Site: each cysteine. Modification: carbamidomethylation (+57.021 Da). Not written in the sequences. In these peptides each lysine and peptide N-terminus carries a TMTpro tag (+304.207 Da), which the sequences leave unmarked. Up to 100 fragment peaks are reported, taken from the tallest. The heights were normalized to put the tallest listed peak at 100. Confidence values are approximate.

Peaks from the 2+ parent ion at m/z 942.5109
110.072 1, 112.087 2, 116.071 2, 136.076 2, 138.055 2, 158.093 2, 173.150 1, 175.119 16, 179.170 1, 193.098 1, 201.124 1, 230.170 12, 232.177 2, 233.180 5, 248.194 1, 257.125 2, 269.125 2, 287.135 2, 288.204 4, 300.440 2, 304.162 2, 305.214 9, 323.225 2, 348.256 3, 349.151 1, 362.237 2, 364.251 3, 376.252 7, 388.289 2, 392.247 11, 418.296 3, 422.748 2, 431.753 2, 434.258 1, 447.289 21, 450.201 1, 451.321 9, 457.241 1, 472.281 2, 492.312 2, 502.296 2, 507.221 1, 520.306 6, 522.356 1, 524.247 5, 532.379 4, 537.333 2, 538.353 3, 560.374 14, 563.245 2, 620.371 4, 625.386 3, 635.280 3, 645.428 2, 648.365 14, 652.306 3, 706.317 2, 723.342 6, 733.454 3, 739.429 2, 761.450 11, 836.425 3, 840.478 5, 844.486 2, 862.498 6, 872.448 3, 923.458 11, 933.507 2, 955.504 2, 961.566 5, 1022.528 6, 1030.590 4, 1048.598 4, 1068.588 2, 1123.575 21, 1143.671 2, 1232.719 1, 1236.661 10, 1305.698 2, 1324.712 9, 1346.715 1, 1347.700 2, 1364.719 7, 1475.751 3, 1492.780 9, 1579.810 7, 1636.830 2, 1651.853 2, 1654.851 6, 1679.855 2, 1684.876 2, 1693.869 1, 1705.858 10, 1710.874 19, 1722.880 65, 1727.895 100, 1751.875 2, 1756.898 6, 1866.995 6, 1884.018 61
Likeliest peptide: SQQITVSLAQGYER
Confidence: confident, 99%
Molecular formula: C75[13C]7H135N21[15N]2O27 | Precursor mass error: -0.0 ppm | Intensity explained: 42% | Species: Homo sapiens
Ion assignments:
175.119  y1+
304.162  y2+
524.247  y4+
652.306  y5+
723.342  y6+
836.425  y7+
923.458  y8+
1022.528  y9+
1123.575  y10+
1236.661  y11+
1364.719  y12+
1492.780  y13+
392.247  b1+
520.306  b2+
648.365  b3+
761.450  b4+
862.498  b5+
961.566  b6+
1048.598  b7+
1232.719  b9+
158.093  y1-NH3+
287.135  y2-NH3+
450.201  y3-NH3+
507.221  y4-NH3+
635.280  y5-NH3+
706.317  y6-NH3+
1346.715  y12-H2O+
1347.700  y12-NH3+
1475.751  y13-NH3+
502.296  b2-H2O+
844.486  b5-H2O+
1030.590  b7-H2O+
1143.671  b8-H2O+
364.251  a1+
492.312  a2+
620.371  a3+
733.454  a4+
933.507  prec-H2O++
1884.018  prec+
257.125  AQG internal
349.151  QGY internal
112.087  imm(R-NH3)
136.076  imm(Y)
305.214  intact tag

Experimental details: The sample was taken from Homo sapiens. The digesting enzyme was trypsin. These spectra were measured on Q Exactive HF-X. Note that fragments of known charge are reported as if singly charged.